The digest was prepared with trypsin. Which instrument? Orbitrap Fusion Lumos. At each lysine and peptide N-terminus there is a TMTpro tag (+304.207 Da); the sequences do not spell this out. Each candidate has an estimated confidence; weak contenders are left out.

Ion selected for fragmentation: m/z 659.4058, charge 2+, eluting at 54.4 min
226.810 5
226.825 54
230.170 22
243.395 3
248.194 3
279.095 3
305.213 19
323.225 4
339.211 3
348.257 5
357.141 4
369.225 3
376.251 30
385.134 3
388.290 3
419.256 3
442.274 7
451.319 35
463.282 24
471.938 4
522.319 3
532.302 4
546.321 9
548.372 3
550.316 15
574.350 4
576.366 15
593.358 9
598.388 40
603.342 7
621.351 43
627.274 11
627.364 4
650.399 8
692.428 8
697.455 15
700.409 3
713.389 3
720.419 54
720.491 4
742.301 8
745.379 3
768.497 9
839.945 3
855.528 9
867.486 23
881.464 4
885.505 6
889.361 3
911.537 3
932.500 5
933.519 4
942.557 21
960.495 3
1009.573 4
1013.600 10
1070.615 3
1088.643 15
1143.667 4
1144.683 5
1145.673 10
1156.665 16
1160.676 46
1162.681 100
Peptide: ASSAVFK [near certain, 99%]
Monoisotopic mass: 1316.7949 Da | Precursor error: +1.6 ppm | Intensity explained: 47% | Bonds covered: 6 of 6 | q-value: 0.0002 | Measured neutral mass: 1316.797 Da | Order taken from the database: none
What each peak is:
- 305.213: cleaved tag
- 348.257: a1
- 376.251: b1
- 451.319: y1
- 463.282: b2
- 522.319: a3
- 532.302: b3-H2O
- 550.316: b3
- 593.358: a4
- 598.388: y2
- 603.342: b4-H2O
- 621.351: b4
- 650.399: precursor-H2O++
- 692.428: a5
- 697.455: y3
- 720.419: b5
- 768.497: y4
- 855.528: y5
- 867.486: b6
- 942.557: y6